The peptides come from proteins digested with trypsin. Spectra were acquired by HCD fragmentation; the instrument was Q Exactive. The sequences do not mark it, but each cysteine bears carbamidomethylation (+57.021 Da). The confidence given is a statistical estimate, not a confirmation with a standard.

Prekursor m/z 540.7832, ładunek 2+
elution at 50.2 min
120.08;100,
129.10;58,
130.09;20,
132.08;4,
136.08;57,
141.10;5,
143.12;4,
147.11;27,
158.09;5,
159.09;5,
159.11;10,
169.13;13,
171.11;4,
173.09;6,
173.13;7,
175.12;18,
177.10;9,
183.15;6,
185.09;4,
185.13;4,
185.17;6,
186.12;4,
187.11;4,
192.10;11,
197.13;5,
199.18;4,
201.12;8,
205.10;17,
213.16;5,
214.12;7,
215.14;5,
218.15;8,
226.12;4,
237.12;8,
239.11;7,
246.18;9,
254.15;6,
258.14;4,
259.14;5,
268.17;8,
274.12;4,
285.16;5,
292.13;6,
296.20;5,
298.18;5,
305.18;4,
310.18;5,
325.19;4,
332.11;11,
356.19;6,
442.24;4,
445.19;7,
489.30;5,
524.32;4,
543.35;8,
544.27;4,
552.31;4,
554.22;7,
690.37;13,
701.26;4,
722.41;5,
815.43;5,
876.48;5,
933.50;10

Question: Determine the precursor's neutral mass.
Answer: 1079.552 Da = 2 × (m/z − 1.00728).

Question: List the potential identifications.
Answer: FGSVSEDIVK (99%)

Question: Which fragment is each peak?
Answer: 120.08 [imm. F]; 129.10 [y1-18]; 130.09 [y1-17]; 147.11 [y1]; 177.10 [a2]; 205.10 [b2]; 246.18 [y2]; 274.12 [b3-18]; 292.13 [b3]; 332.11 [int. SED]; 445.19 [int. SEDI]; 690.37 [y6]; 876.48 [y8]; 933.50 [y9]

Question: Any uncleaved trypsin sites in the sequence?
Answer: No, none.

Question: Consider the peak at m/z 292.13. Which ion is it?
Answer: m/z 292.13 is due to b3, that is, the first 3 residues (FGS), charge 1+.